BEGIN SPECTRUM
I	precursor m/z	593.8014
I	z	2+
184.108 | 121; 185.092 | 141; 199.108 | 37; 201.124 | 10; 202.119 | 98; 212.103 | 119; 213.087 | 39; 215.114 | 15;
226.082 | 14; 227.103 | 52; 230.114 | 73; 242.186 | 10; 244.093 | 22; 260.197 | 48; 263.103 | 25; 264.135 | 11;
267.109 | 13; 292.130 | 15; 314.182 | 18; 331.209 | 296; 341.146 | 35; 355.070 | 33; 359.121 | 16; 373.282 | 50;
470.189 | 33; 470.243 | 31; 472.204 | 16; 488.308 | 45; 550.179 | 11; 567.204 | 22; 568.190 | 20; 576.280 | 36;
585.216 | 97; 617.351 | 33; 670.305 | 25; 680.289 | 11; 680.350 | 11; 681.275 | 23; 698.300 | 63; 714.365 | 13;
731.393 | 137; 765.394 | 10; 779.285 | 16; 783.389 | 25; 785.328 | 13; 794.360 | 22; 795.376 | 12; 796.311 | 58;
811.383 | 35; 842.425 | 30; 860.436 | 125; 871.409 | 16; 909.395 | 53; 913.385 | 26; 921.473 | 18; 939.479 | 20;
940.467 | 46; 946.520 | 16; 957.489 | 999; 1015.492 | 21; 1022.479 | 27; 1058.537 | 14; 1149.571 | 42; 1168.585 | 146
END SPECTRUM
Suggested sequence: QTPENEDLLK - 0.99
PTMs: none | Theoretical neutral mass: 1185.5877 Da | Explained intensity: 66% | Protein match: Protein MLP1 (MLP1, Q02455) | Location: 336-345 | Taxon: Saccharomyces cerevisiae | Neutral mass: 1185.588 Da | Stretches of unproven order: L9-K10
Matched peaks:
mz,ion
957.49,y8
731.39,y6
860.44,y7
212.10,b2-H2O
202.12,a2
585.22,internal PENED
230.11,b2
698.30,internal PENEDL
796.31,b7-H2O
909.40,b8-H2O
227.10,internal PE
373.28,y3
260.20,y2
940.47,y8-NH3
488.31,y4
213.09,b2-NH3
199.11,internal TP
341.15,internal PEN
470.19,internal PENE
617.35,y5
470.24,y8-H2O++
842.43,y7-H2O
1022.48,b9-H2O
244.09,internal EN
939.48,y8-H2O
359.12,internal NED
472.20,internal NEDL
226.08,internal EN-H2O
1058.54,y9
714.37,y6-NH3
242.19,y2-H2O

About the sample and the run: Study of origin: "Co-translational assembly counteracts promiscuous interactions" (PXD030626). The sample under study is from Saccharomyces cerevisiae. Sample conditions: material: affinity pull-down eluate. Protease: trypsin. The experiment used Orbitrap Fusion Lumos as its mass spectrometer. Charge deconvolution was applied to those fragments whose charge was readable.